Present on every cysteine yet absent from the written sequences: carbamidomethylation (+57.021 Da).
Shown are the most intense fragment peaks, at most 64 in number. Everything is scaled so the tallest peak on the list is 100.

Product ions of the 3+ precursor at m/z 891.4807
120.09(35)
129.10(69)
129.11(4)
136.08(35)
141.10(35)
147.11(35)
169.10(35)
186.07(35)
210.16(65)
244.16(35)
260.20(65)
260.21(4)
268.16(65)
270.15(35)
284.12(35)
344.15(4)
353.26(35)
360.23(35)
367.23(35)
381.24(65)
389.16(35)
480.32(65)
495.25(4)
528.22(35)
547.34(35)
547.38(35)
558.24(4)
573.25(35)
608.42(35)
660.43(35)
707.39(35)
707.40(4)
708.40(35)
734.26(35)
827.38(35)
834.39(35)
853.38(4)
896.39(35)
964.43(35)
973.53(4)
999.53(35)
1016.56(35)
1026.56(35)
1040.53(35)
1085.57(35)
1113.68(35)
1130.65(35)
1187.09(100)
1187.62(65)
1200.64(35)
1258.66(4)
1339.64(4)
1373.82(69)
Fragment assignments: y1 = 147.11 | y2 = 260.20 | y5 = 547.34 | y6 = 660.43 | y9 = 1016.56 | y11 = 1187.62 | y12 = 1258.66 | b6 = 608.42 | b10 = 1026.56 | b12 = 1200.64 | y1-H2O = 129.10 | y9-NH3 = 999.53 | b2-H2O = 210.16 | int(VPA) = 268.16 | int(IVF) = 360.23 | int(VPAV) = 367.23 | int(PAVI) = 381.24 | int(DSSV) = 389.16 | int(PAVIV) = 480.32
Possible sequences:
* KVPAVIVFGDSSVDAGNNNQISTVLK	0.90
PTMs: none
Backbone bonds with an ion: 10 of 25
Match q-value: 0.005
Neutral mass: 2671.420 Da
Termini: one end was not made by the enzyme
Stretches of unproven order: K1-I6, V7-D10, V13-D14, G16-N17, N18-Q20, S22-V24

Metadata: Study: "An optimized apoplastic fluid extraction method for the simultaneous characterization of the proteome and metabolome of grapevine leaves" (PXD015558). Derived from Vitis vinifera. Experimental condition: material: leaf apoplastic fluid; extract: apoplastic proteins, methanol/ammonium acetate precipitated, in-gel trypsin digest. Protein digestion was performed with trypsin. Instrument: TripleTOF 6600.